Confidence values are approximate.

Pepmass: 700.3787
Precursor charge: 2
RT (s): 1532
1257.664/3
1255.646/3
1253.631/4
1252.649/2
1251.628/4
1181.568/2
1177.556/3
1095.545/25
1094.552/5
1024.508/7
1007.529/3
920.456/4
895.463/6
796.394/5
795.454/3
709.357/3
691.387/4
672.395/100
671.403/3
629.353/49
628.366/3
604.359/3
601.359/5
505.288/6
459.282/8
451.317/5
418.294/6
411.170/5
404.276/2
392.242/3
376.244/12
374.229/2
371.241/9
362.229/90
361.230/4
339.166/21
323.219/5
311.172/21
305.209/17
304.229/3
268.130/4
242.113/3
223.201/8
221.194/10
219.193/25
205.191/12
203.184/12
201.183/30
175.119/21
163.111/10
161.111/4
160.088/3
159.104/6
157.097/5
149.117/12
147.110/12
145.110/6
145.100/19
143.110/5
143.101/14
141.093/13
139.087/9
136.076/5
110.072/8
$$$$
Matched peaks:
175.119 y1
709.357 y6
796.394 y7
895.463 y8
1024.508 y9
376.244 b1
505.288 b2
604.359 b3
691.387 b4
136.076 imm. Y
Shortlist:
- (itraq8)-AEVSGVNYTR: 70%
Precursor neutral mass: 1398.743 Da

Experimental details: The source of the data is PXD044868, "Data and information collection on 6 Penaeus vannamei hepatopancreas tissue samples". In terms of species, the sample is from Penaeus vannamei. Conditions of this sample: material: hepatopancreas; treatment: white spot syndrome virus infection; time: 12 h post infection. Cleavage enzyme: trypsin. What were the spectra measured on? Q Exactive HF.